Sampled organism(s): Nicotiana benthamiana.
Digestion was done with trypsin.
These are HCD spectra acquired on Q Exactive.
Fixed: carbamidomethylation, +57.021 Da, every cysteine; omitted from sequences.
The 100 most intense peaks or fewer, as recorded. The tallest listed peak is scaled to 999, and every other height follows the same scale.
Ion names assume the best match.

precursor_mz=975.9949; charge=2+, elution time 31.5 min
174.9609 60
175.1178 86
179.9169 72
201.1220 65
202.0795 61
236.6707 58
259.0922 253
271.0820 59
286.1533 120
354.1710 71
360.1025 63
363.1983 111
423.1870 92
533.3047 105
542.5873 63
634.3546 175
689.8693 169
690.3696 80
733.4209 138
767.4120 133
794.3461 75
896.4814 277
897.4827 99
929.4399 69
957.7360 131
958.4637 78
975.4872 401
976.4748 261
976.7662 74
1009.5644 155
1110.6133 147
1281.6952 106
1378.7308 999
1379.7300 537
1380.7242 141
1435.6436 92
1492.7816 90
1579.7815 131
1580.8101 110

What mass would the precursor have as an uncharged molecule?
1949.975 Da, i.e. (m/z − 1.00728) × 2.

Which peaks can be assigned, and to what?
- y1, 175.1178
- y3, 363.1983
- y5, 533.3047
- y6, 634.3546
- y7, 733.4209
- y8, 896.4814
- y9, 1009.5644
- y10, 1110.6133
- y12, 1281.6952
- y13, 1378.7308
- y13^2, 689.8693
- y14, 1492.7816
- b2, 259.0922
- b3-H2O, 354.1710
- IS internal, 201.1220
- y13^2 isotope, 690.3696
- y8 isotope, 897.4827
- y13 isotope, 1379.7300
- y13 2nd isotope, 1380.7242

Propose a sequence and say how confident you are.
EEISNPGNTLYVTGLSTR (prob. 0.99)

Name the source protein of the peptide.
RNA-binding protein C25G10.01 (LOC107802385, A0AC58SZF4, Nicotiana tabacum), residues 48 to 65.

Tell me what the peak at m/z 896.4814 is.
m/z 896.4814 is identified as y8, representing the last 8 residues (YVTGLSTR), charge 1+.

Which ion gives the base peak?
The peak at m/z 1378.7308 belongs to y13, i.e. the last 13 residues (PGNTLYVTGLSTR), charge 1+.

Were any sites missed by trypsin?
Missed sites: 0.